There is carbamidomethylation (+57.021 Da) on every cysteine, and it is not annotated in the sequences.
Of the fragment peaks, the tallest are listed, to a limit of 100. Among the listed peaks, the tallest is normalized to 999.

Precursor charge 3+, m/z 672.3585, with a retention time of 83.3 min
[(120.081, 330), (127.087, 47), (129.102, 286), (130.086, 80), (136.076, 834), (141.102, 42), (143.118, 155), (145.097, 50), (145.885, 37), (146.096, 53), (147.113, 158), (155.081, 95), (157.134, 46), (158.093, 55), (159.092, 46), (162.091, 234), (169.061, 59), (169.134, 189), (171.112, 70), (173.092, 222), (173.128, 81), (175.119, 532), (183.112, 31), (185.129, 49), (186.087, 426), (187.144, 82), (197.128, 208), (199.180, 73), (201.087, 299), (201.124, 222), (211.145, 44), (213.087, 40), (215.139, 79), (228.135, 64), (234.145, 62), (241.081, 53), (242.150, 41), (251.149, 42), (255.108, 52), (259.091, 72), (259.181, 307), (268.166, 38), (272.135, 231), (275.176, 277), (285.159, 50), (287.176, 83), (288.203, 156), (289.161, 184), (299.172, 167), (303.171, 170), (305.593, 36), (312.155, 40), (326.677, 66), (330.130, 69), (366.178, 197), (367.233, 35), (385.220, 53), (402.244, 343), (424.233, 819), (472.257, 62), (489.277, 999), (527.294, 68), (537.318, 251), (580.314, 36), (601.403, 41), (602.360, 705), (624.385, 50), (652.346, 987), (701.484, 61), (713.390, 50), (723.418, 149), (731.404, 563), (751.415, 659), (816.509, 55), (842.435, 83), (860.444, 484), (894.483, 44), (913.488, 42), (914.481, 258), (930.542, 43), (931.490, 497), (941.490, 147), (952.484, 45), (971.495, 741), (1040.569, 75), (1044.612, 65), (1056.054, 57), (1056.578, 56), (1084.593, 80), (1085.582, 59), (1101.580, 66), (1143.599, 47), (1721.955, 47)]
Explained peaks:
489.277 → y4+
652.346 → b5+
136.076 → imm Y
424.233 → b3+
971.495 → b8+
602.360 → y5+
751.415 → b6+
731.404 → y6+
175.119 → y1+
931.490 → y8+
860.444 → y7+
402.244 → y3+
120.081 → imm F
259.181 → a2+
201.087 → int(AE)
914.481 → b7+
537.318 → b4+
272.135 → y2-NH3+
173.092 → int(AE-CO)
201.124 → int(LS)
366.178 → int(HID)
289.161 → y2+
143.118 → int(GL-CO)
723.418 → a6+
287.176 → b2+
842.435 → y7-H2O+
173.128 → int(LS-CO)
1084.593 → b9+
259.091 → int(EE)
171.112 → int(GL)
330.130 → int(AEE)
1101.580 → y10+
326.677 → b5++
228.135 → int(LN)
472.257 → y4-NH3+
158.093 → y1-NH3+
241.081 → int(EE-H2O)
385.220 → y3-NH3+
713.390 → y6-H2O+
185.129 → int(LA)
157.134 → int(LA-CO)
251.149 → int(HI)
913.488 → y8-H2O+
242.150 → int(GLA)
183.112 → int(LS-H2O)
Rank 1: (+26)-LFHIDVYGLAEELSLNR, 85%
Error: +0.6 ppm
Explained intensity: 74%
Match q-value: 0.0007
Protein match: Adenylate/guanylate cyclase catalytic domain protein (TDE_0205, Q73R86)
Protein positions: 29-45
Protein's organism: Treponema denticola

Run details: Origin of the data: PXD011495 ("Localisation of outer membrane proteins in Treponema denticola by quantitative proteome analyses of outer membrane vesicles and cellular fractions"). The specimen is from Treponema denticola ATCC 35405. Sample conditions: strain: ATCC 35405. Digestion protease: trypsin. MS/MS acquired on Q Exactive.